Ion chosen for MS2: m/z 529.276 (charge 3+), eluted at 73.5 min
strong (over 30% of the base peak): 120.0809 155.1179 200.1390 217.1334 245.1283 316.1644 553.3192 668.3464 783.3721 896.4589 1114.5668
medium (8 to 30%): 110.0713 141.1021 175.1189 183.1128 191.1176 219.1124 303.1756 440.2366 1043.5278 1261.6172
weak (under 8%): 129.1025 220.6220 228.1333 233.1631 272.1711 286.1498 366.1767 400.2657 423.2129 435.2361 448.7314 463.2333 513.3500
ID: NIPFAFLDDIHQR (prob. 0.99)
Modifications: none
Chemical formula: C73H108N20O20
Intensity explained: 87%
Bonds covered: 11 of 12
Order not fixed by the main ion series: N1-I2
Assigned peaks: 110.0713 immonium H, 120.0809 immonium F, 175.1189 y1, 191.1176 internal-FA-28, 200.1390 a2, 217.1334 internal-PF-28, 219.1124 internal-FA, 220.6220 y3^2, 228.1333 b2, 245.1283 internal-PF, 286.1498 y2-17, 303.1756 y2, 316.1644 internal-PFA, 366.1767 internal-DIH, 423.2129 y3-17, 440.2366 y3, 448.7314 y7^2, 463.2333 internal-PFAF, 553.3192 y4, 668.3464 y5, 783.3721 y6, 896.4589 y7, 1043.5278 y8, 1114.5668 y9, 1261.6172 y10

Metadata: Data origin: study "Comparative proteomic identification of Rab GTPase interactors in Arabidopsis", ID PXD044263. The origin of the sample is Arabidopsis thaliana. Experimental condition: strain: Col-0; material: roots; treatment: naphthyl acetic acid; dose: 5 µM; time: 3 days after treatment (17 days growth); medium: 0.3x Murashige and Skoog, 1% sucrose, liquid; extract: anti-GFP co-immunoprecipitation of crosslinked microsomes. Proteins were cut into peptides with trypsin. The spectra were recorded on Q Exactive.